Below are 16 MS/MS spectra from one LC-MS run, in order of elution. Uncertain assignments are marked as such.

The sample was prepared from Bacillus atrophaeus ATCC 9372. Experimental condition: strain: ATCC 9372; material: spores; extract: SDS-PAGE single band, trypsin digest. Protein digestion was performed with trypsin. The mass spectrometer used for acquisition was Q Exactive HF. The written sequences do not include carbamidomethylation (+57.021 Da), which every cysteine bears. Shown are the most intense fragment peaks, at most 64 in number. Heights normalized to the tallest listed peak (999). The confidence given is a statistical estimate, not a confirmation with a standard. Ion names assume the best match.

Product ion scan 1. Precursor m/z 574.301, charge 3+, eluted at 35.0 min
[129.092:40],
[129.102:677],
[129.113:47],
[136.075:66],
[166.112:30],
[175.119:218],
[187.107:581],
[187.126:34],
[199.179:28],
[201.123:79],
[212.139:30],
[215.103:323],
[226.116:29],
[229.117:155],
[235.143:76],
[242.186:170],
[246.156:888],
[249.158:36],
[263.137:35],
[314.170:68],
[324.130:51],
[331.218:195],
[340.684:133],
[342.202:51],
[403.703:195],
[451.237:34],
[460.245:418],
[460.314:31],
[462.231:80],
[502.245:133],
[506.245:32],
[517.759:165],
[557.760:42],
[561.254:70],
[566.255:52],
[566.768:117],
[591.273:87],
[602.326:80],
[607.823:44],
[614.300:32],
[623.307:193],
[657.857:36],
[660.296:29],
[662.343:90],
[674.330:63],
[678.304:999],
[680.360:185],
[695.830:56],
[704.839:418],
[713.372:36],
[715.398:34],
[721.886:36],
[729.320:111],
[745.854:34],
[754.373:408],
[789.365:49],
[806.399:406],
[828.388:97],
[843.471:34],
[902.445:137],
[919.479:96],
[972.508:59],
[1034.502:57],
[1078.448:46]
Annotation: 175.119 [y1 +R], 602.326 [y5], 715.398 [y6 +I], 843.471 [y7 +Q], 972.508 [y8 +E], 607.823 [y10 2+ +NK], 721.886 [y12 2+ +EV], 502.245 [b8 2+], 623.307 [b10 2+ +IE], 713.372 [y12-NH3 2+], 212.139 [b2-CH4SO], 614.300 [b10-H2O 2+], 129.113 [imm. R]
ID: M[+15.9949]KEVNKEQIEQAVR via the M+3 peak, likely

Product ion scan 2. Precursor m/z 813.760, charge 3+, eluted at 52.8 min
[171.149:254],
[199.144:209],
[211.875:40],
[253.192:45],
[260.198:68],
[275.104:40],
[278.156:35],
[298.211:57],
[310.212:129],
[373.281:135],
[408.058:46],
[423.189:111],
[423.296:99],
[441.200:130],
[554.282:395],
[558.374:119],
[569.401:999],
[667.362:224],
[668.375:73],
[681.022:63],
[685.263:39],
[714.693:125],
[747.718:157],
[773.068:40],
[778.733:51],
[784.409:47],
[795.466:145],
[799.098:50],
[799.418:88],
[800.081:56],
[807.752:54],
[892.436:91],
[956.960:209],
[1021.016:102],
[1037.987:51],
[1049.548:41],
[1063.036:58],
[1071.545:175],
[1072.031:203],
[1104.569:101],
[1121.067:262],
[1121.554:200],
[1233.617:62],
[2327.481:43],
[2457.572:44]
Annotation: 558.374 [y5], 1104.569 [y11], 892.436 [y17 2+], 956.960 [y18 2+ +E], 1021.016 [y19 2+ +K], 1071.545 [y20 2+ +T], 714.693 [y20 3+], 1121.067 [y21 2+ +V], 747.718 [y21 3+], 199.144 [b2 +VV], 298.211 [b3 +V], 1063.036 [y20-NH3 2+], 171.149 [a2], 807.752 [p-H2O 3+]
ID: VVVTKENTTIVEGSGETDKIAAR and a sodium ion in place of a proton (+21.982 Da), position not fixed by the fragments, possible

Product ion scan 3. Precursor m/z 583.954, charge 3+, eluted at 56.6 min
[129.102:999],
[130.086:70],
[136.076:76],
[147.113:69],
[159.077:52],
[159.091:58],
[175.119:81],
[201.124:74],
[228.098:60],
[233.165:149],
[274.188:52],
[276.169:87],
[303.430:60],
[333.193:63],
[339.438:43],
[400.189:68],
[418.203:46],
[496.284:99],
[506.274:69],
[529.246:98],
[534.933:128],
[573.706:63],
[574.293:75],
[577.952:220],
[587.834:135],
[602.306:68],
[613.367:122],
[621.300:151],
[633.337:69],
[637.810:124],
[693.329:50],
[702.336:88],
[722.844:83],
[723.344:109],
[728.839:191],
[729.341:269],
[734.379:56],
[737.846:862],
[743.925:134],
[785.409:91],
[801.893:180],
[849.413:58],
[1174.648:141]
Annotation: 175.119 [y1 +R], 418.203 [y4 +EGG], 637.810 [y11 2+], 702.336 [y12 2+ +E], 737.846 [y13 2+ +A], 801.893 [y14 2+ +K], 534.933 [y14 3+], 276.169 [b2 +FK], 400.189 [y4-H2O], 693.329 [y12-H2O 2+], 728.839 [y13-H2O 2+], 729.341 [y13-NH3 2+], 722.844 [b12-NH3 2+], 577.952 [p-H2O 3+], 201.124 [int(LS)], 136.076 [imm. Y], 723.344 [b12-NH3 2+ 13C]
ID: FKAEVYVLSKEEGGR with a calcium ion in place of two protons (+37.947 Da) (unlocalised), possible

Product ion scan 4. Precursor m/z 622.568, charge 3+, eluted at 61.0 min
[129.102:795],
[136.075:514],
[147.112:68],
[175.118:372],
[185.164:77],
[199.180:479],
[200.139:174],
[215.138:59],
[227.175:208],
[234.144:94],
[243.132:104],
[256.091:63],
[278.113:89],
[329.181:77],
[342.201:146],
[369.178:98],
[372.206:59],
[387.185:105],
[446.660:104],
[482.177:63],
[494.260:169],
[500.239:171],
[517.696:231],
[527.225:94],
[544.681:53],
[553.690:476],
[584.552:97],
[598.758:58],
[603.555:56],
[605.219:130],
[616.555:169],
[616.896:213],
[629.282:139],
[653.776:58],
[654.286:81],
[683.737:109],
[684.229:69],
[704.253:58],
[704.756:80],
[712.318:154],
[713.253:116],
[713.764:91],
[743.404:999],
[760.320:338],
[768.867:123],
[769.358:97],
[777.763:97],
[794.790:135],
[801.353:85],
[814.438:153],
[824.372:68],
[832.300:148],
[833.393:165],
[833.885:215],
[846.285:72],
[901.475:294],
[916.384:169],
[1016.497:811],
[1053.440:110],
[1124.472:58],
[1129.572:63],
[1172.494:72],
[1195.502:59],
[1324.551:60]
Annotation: 175.118 [y1 +R], 500.239 [y4 +MGH], 629.282 [y5 +E], 760.320 [y6 +M], 605.219 [y11 2+], 713.253 [y13 2+ +SE], 794.790 [y14 2+ +Y], 584.552 [y15 3+ +Y], 603.555 [y16 3+ +G], 278.113 [b3 +GGY], 846.285 [b16 2+], 704.253 [y13-H2O 2+], 704.756 [y13-NH3 2+], 616.555 [p-H2O 3+], 616.896 [p-NH3 3+], 136.075 [imm. Y]
ID: GGYYSEGPAADMEMGHR + a calcium ion in place of two protons (+37.947 Da) (site open), possible

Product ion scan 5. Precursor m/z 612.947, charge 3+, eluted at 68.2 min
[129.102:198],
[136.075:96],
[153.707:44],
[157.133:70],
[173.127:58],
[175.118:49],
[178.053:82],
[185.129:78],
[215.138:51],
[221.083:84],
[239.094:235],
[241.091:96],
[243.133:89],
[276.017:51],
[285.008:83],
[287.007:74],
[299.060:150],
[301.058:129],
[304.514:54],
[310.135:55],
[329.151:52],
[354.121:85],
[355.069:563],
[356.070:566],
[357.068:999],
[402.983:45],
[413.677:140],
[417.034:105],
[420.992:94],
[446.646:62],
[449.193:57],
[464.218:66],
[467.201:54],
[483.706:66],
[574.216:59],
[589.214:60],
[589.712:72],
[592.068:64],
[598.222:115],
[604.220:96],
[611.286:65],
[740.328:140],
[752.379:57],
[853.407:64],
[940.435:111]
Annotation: 464.218 [y4], 611.286 [y5 +F], 740.328 [y6 +E], 853.407 [y7 +L], 940.435 [y8 +S], 354.121 [b3 +M[+15.9949]S[-18.0106]H], 467.201 [b4 +I], 413.677 [b9 2+], 449.193 [b10 2+ +A], 129.102 [y1-H2O], 483.706 [b11-H2O 2+]
ID: M[+15.9949]S[-18.0106]HISTGGGASLEFMEGK, unlikely

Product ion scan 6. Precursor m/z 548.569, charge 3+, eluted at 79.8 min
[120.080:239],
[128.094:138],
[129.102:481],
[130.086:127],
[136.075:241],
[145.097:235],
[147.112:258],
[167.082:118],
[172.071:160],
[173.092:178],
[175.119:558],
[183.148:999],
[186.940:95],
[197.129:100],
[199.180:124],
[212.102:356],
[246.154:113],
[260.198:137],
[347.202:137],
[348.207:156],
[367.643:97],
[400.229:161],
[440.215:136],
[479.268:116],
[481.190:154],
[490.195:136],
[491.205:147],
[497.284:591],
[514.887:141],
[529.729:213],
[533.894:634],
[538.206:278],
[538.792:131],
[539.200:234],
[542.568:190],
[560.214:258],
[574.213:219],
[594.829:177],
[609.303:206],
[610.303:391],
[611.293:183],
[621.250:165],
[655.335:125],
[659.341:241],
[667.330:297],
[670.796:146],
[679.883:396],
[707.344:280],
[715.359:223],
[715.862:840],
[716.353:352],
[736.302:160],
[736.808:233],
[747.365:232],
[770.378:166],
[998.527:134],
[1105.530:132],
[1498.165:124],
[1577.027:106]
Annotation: 175.119 [y1 +R], 246.154 [y2 +A], 400.229 [y4 +PG], 497.284 [y5 +P], 621.250 [y11 2+], 670.796 [y12 2+ +V], 736.302 [y13 2+ +M], 491.205 [y13 3+], 514.887 [y14 3+ +A], 173.092 [b2 +TA], 539.200 [y10-NH3 2+], 145.097 [a2], 542.568 [p-H2O 3+], 120.080 [imm. F], 736.808 [y13 2+ 13C]
ID: TAMVFGQMNEPPGAR with a calcium ion in place of two protons (+37.947 Da); the site is not settled, probable
Protein match: ATP synthase subunit beta (atpD, A0ABM5M1Y4); Position in protein: 211-225

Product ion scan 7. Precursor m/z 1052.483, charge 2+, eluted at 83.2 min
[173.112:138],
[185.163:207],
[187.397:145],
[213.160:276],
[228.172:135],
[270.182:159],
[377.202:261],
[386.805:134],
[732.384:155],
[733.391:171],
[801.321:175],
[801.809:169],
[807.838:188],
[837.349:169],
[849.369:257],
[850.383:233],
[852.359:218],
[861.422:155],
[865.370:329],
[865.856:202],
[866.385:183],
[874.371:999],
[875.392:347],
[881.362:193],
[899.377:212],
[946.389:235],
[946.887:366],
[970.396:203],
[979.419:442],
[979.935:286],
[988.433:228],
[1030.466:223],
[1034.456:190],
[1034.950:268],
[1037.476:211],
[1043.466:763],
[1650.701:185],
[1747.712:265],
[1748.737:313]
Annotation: 377.202 [y3 +TEK], 732.384 [y7], 899.377 [y8 +E[+37.9469]], 1650.701 [y15], 874.371 [y16 2+ +P], 946.389 [y18 2+ +GS], 213.160 [b2 +LV], 270.182 [b3 +G], 881.362 [y8-H2O], 865.370 [y16-H2O 2+], 865.856 [y16-NH3 2+], 185.163 [a2], 1043.466 [p-H2O 2+], 946.887 [y18 2+ 13C]
ID: LVGSPPGYVGYDEGGQLTEK with a calcium ion in place of two protons (+37.947 Da); the site is not settled, possible

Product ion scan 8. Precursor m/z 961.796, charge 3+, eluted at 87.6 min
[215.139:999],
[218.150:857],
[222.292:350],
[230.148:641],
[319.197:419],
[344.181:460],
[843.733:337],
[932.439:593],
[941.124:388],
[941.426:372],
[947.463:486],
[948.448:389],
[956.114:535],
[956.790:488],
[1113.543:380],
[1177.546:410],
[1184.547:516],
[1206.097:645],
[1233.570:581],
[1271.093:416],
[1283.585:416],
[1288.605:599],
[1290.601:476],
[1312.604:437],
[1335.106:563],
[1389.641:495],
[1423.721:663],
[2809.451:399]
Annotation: 218.150 [y2 +KA], 319.197 [y3 +T], 1113.543 [y21 2+], 215.139 [b2 +TL], 344.181 [b3 +E], 1233.570 [b23 2+], 956.114 [p-NH3 3+]
ID: TLEEGQTVSFEIVEGNRGPQAANVTKA + a calcium ion in place of two protons (+37.947 Da) (site open), possible

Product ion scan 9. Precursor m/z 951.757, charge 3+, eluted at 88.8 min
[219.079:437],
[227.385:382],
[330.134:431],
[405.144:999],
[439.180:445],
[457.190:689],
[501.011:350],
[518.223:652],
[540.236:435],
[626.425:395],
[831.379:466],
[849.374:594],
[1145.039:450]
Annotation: 849.374 [y8], 219.079 [b2 +M[+15.9949]A], 405.144 [b4 +DA], 518.223 [b5 +I], 831.379 [b8 +LEA], 457.190 [int(PETE)]
ID: M[+15.9949]ADAILEAKQ[+0.9840]GEEEAEEAAPETETTTA via the M+1 peak, possible; else M[+15.9949]ADAILEAKQGEEEAEEAAPETETTTA via the M+2 peak, unlikely

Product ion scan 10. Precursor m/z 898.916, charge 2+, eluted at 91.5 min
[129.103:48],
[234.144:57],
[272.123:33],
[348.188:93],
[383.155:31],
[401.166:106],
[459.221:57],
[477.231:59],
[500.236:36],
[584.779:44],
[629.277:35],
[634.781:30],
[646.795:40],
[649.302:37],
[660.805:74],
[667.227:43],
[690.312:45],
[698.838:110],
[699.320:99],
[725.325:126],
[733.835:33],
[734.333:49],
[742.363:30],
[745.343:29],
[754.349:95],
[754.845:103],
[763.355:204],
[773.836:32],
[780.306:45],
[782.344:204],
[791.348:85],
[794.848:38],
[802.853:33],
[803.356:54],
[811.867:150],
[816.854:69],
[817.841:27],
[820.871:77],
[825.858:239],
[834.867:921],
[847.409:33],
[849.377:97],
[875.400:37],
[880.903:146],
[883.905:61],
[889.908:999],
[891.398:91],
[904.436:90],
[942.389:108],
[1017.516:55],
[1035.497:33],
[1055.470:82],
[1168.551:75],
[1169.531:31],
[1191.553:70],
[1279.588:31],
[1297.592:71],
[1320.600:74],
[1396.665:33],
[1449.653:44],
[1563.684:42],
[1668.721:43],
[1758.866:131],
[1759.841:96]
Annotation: -
ID: unassigned

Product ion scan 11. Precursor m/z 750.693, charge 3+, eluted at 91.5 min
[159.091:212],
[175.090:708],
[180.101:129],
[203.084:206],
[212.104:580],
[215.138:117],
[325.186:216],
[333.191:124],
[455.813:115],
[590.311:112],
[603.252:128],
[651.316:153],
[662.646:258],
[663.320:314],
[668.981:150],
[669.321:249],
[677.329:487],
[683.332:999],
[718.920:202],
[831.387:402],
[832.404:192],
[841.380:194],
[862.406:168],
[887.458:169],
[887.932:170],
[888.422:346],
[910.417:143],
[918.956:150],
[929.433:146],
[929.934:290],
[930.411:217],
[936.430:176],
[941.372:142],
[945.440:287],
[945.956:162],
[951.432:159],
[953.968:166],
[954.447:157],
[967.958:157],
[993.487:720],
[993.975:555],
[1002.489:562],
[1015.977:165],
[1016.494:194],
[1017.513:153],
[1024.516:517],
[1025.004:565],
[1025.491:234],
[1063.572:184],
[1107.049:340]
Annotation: 333.191 [y2 +WK], 862.406 [y16 2+], 918.956 [y17 2+ +L], 1024.516 [y19 2+ +PN], 683.332 [y19 3+], 203.084 [b2 +AM], 888.422 [b17 2+], 929.433 [y9-H2O], 1015.977 [y19-NH3 2+], 175.090 [a2], 325.186 [int(PNL)], 159.091 [imm. W]
ID: AMPNLSVIRPADGNETAAAWK with a calcium ion in place of two protons (+37.947 Da); the site is not settled, possible

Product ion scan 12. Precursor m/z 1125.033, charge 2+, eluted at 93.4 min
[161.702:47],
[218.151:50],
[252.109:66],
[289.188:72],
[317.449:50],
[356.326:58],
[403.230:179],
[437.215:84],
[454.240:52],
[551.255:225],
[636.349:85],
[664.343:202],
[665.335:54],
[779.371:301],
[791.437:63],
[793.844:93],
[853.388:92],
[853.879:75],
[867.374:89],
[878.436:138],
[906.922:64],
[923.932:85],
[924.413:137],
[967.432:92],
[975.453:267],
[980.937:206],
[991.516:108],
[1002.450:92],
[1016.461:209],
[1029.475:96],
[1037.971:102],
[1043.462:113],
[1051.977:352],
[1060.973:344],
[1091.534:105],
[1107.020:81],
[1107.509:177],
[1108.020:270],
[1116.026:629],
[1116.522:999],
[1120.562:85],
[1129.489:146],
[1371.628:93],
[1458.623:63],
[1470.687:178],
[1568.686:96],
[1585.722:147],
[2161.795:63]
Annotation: 218.151 [y2 +AK], 289.188 [y3 +A], 403.230 [y4 +N], 791.437 [y7 +QFI], 1129.489 [y10 +GNE[+37.9559]], 1371.628 [y12 +LE], 1470.687 [y13 +V], 1585.722 [y14 +D], 906.922 [y16 2+ +NI], 975.453 [y17 2+ +H], 437.215 [b4], 551.255 [b5 +N], 664.343 [b6 +I], 779.371 [b7 +D], 878.436 [b8 +V], 991.516 [b9 +L], 1120.562 [b10 +E], 1458.623 [b13 +GNE[+37.9559]], 793.844 [b14 2+ +Q], 867.374 [b15 2+ +F], 923.932 [b16 2+ +I], 980.937 [b17 2+ +N], 1016.461 [b18 2+ +A], 1051.977 [b19 2+ +A], 1568.686 [b14-H2O], 1043.462 [b19-NH3 2+], 636.349 [a6], 1116.026 [p-H2O 2+], 1116.522 [p-NH3 2+], 252.109 [int(HN)]
ID: LGEHNIDVLEGNEQFINAAK with a potassium ion in place of a proton (+37.956 Da); the site is not settled, probable
Protein match: Trypsin (P00761); Position in protein: 58-77

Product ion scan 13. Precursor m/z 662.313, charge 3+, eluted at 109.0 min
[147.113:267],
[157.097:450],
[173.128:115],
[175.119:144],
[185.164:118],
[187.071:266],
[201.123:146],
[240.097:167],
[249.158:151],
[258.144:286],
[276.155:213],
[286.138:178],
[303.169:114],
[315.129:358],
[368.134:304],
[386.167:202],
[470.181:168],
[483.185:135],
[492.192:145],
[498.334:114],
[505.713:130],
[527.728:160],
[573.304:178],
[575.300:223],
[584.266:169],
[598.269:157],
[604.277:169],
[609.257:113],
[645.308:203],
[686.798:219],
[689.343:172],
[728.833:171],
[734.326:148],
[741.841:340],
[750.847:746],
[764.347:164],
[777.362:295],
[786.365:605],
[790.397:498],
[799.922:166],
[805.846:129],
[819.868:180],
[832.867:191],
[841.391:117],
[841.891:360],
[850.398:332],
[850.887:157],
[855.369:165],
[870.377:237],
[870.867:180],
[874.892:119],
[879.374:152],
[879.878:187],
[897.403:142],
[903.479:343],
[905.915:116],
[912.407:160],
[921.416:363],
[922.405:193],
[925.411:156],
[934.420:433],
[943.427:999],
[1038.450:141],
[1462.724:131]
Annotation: 147.113 [y1 +K], 276.155 [y2 +E], 575.300 [y5 +GLE], 689.343 [y6 +N], 790.397 [y7 +T], 903.479 [y8 +L], 750.847 [y13 2+], 786.365 [y14 2+ +A], 850.398 [y15 2+ +Q], 943.427 [y17 2+ +GE], 157.097 [b2 +VG], 286.138 [b3 +E], 741.841 [y13-H2O 2+], 777.362 [y14-H2O 2+], 841.391 [y15-H2O 2+], 841.891 [y15-NH3 2+], 905.915 [y16-H2O 2+], 934.420 [y17-H2O 2+], 258.144 [a3], 173.128 [int(TV-CO)], 187.071 [int(GE)], 201.123 [int(TV)], 315.129 [int(GEQ)], 386.167 [int(GEQA)]
ID: VGEQAPDFTVLTNGLEEK and a potassium ion in place of a proton (+37.956 Da), position not fixed by the fragments, probable
Protein match: Thiol peroxidase (tpx, A0ABM5M002); Position in protein: 20-37

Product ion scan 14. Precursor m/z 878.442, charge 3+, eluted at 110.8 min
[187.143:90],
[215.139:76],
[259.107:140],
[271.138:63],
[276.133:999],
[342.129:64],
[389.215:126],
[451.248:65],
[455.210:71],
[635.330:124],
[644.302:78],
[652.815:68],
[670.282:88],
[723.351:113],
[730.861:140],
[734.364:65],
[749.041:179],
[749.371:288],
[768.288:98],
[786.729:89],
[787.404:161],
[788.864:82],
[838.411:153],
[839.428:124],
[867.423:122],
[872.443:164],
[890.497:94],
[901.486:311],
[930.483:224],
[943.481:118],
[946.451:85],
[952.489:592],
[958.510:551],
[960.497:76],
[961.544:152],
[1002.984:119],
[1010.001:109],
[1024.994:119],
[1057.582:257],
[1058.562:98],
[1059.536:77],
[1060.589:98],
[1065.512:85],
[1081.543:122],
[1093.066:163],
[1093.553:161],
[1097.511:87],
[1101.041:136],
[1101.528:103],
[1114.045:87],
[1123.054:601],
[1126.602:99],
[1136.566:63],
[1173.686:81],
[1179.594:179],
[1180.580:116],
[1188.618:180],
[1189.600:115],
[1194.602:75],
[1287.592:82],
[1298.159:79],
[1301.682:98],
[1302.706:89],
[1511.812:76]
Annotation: 901.486 [y9], 451.248 [y9 2+], 958.510 [y10 +G], 1057.582 [y11 +V], 1188.618 [y12 +M], 1301.682 [y13 +I], 1511.812 [y15 +PI], 952.489 [y18 2+ +PE[+37.9469]K], 1010.001 [y19 2+ +D], 1123.054 [y21 2+ +PE], 749.041 [y21 3+], 1179.594 [y22 2+ +L], 786.729 [y22 3+], 276.133 [b2 +FQ], 389.215 [b3 +L], 723.351 [b12 2+], 788.864 [b13 2+ +M], 838.411 [b14 2+ +V], 787.404 [y8-NH3], 943.481 [y18-H2O 2+], 1065.512 [y20-H2O 2+], 1114.045 [y21-H2O 2+], 259.107 [b2-NH3], 872.443 [p-H2O 3+], 342.129 [int(PED)], 455.210 [int(LPED)], 749.371 [y21 3+ 13C]
ID: FQLPEDPEKPIIMVGPGTGVAPFR plus a calcium ion in place of two protons (+37.947 Da), site not determined, possible

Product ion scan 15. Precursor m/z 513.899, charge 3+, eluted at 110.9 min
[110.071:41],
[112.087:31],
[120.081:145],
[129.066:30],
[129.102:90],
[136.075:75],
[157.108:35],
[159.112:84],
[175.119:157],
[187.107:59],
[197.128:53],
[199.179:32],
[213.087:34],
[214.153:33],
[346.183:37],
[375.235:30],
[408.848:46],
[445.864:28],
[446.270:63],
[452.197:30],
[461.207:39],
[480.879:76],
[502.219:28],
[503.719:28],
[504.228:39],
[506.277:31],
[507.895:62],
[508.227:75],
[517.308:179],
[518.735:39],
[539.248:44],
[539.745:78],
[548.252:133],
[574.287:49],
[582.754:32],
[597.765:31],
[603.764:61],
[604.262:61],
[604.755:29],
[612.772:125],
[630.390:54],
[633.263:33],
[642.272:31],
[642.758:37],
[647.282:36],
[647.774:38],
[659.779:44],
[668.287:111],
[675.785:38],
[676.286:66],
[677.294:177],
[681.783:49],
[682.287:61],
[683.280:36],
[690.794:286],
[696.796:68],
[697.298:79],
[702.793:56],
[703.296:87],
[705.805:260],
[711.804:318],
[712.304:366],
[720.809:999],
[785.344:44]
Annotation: -
ID: unknown

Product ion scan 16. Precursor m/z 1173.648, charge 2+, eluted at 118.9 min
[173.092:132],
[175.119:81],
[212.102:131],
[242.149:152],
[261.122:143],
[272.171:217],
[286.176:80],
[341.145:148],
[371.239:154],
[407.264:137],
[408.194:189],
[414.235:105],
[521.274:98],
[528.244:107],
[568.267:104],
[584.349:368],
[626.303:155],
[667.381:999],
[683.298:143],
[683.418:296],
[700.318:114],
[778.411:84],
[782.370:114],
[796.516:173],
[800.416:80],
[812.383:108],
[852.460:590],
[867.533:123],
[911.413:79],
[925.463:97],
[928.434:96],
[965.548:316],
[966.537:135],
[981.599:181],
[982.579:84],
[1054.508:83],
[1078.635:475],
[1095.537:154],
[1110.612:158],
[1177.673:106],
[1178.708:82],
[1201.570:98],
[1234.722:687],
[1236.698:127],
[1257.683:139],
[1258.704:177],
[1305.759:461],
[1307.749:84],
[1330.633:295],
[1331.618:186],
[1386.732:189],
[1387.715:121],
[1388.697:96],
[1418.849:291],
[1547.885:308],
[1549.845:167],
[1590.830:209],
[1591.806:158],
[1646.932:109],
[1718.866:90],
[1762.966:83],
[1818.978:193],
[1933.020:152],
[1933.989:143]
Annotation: 407.264 [y3 +FIK], 667.381 [y5 +PY], 852.460 [y7 +GQ], 965.548 [y8 +L], 1078.635 [y9 +L], 1234.722 [y11 +GV], 1305.759 [y12 +A], 1418.849 [y13 +L], 1547.885 [y14 +E], 1646.932 [y15 +V], 1818.978 [y17 +GD], 1933.020 [y18 +N], 173.092 [b2 +TA], 286.176 [b3 +L], 414.235 [b4 +Q], 700.318 [b7 +NGD], 928.434 [b9 +VE], 778.411 [y6-NH3], 568.267 [b6-NH3], 683.298 [b7-NH3], 782.370 [b8-NH3], 911.413 [b9-NH3], 1095.537 [b11-NH3], 242.149 [int(LQ)], 261.122 [int(PY)], 408.194 [int(PYF)], 521.274 [int(PYFI)]
ID: TALQNGDVELAGVLLGQPYFIK, probable
Calculated mass: 2345.2631 Da; Intensity explained: 55%; Protein match: Riboflavin biosynthesis protein (BATR1942_06140, A0ABM5LWB9); Position in protein: 172-193